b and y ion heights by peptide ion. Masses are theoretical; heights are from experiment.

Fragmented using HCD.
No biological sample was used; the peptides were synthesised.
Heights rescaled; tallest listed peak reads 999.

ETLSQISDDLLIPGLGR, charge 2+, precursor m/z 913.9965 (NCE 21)
175.119 10 y1
232.140 39 y2
344.182 9 b3
345.224 8 y3
402.246 13 y4
431.214 12 b4
499.299 999 y5
559.272 22 b5
612.383 131 y6
672.356 55 b6
725.467 46 y7
742.409 10 y14^2
759.388 13 b7
798.951 6 y15^2
838.551 14 y8
874.415 9 b8
953.578 16 y9
989.442 16 b9
1068.605 29 y10
1102.526 42 b10
1155.637 141 y11
1215.610 123 b11
1268.721 39 y12
1328.694 237 b12
1396.779 16 y13
1483.812 19 y14
1595.853 10 b15

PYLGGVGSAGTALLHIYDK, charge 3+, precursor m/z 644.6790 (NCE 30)
147.113 159 y1
261.123 999 b2
338.177 66 y5^2
374.207 222 b3
394.719 55 y6^2
425.203 285 y3
431.229 80 b4
451.261 88 y7^2
486.779 85 y8^2
488.250 66 b5
537.303 86 y9^2
538.287 177 y4
565.814 104 y10^2
587.319 551 b6
601.332 30 y11^2
644.848 131 y12^2
673.359 219 y13^2
675.346 435 y5
697.875 37 b15^2
722.893 59 y14^2
731.372 51 b8
751.404 131 y15^2
754.417 39 b16^2
788.430 435 y6
802.409 34 b9
836.457 380 y17^2
859.431 63 b10
893.462 43 b18^2
901.514 241 y7
917.989 145 y18^2
972.551 167 y8
1031.516 133 b12
1073.599 47 y9
1130.620 166 y10
1201.658 87 y11
1288.690 47 y12
1345.711 94 y13

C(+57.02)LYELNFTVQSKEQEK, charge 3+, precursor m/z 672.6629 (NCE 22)
147.113 15 y1
274.122 261 b2
437.185 46 b3
538.783 20 y9^2
566.228 15 b4
612.317 15 y10^2
669.338 111 y11^2
725.880 147 y12^2
790.402 290 y13^2
871.933 999 y14^2
876.442 47 y7
928.475 49 y15^2

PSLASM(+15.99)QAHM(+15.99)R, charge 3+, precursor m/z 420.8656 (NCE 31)
175.119 750 y1
185.092 999 b2
265.629 86 y4^2
298.176 206 b3
322.154 314 y2
369.213 149 b4
403.176 126 y6^2
446.692 519 y7^2
456.245 107 b5
459.213 695 y3
482.210 821 y8^2
530.250 722 y4
538.752 495 y9^2
582.268 574 y10^2
603.281 112 b6
658.309 356 y5
892.376 133 y7
963.414 159 y8

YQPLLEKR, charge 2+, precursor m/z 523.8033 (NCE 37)
175.119 137 y1
273.174 8 y4^2
292.129 140 b2
303.214 168 y2
329.716 22 y5^2
378.242 136 y6^2
432.257 47 y3
545.341 170 y4
658.425 130 y5
755.477 999 y6
883.536 4 y7

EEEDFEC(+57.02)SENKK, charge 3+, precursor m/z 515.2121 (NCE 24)
147.113 9 y1
259.092 37 b2
259.650 7 y4^2
303.166 35 y5^2
383.182 155 y6^2
447.703 316 y7^2
521.237 489 y8^2
578.751 859 y9^2
605.325 19 y5
643.272 999 y10^2
707.793 44 y11^2
765.356 18 y6
894.399 10 y7

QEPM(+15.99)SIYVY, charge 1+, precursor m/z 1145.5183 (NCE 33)
258.108 414 b2
281.150 90 y2
355.161 285 b3
444.213 108 y3
502.197 270 b4
589.229 434 b5
702.313 559 b6
791.364 91 y6
865.376 349 b7
888.417 999 y7

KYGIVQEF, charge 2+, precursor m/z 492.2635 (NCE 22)
166.086 890 y1
281.173 17 b5^2
292.166 60 b2
295.129 220 y2
345.203 121 b6^2
349.187 16 b3
409.724 138 b7^2
423.187 183 y3
462.271 362 b4
522.256 122 y4
561.340 567 b5
689.398 690 b6
692.361 19 y6
818.441 999 b7